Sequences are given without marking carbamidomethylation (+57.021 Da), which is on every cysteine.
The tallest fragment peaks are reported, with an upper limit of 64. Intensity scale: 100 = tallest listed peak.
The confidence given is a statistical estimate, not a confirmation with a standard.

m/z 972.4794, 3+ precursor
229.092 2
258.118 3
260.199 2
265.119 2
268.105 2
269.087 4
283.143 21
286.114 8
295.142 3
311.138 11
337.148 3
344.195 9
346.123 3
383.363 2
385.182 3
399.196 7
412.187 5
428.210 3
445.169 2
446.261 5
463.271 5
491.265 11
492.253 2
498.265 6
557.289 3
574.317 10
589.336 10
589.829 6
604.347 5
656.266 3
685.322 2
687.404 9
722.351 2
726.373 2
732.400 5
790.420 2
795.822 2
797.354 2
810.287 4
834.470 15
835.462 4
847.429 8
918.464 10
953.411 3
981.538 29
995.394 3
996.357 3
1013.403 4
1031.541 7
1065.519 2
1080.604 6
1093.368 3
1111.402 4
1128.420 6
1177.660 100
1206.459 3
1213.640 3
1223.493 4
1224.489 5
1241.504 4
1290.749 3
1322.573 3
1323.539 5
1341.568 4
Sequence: FYTDEGNWDLVGNNIPVFFIQDAIK (secure, 99%)
Theoretical neutral mass: 2914.4178 Da
Precursor error: -0.5 ppm
Bond coverage: 15 of 24
Species: Aspergillus brasiliensis
Stretches of unproven order: F1-Y2, D4-E5, G6-W8, V11-N14, D22-A23, I24-K25
Matched peaks:
229.092: internal NN
260.199: y2
265.119: internal YT
283.143: a2
286.114: internal GNN
295.142: internal FF
311.138: b2
344.195: internal PVF
346.123: internal TDE
385.182: internal VGNN
399.196: internal GNNI
412.187: b3
428.210: internal IQDA
446.261: y4
491.265: y8++
557.289: y5-NH3
574.317: y5
589.336: y10++
604.347: internal PVFFI
656.266: b5
687.404: y6
810.287: b7-NH3
834.470: y7
981.538: y8
995.394: b8-H2O
996.357: b8-NH3
1013.403: b8
1080.604: y9
1111.402: b9-NH3
1128.420: b9
1177.660: y10
1223.493: b10-H2O
1224.489: b10-NH3
1241.504: b10
1290.749: y11
1322.573: b11-H2O
1323.539: b11-NH3

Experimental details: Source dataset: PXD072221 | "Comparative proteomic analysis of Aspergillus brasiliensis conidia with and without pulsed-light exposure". Origin (species): Aspergillus brasiliensis CBS 101740. Sample conditions: strain: CBS 101740; material: conidia; treatment: pulsed light; dose: 1.24 J/cm2. The enzyme used for digestion was trypsin. Instrument: Q Exactive HF.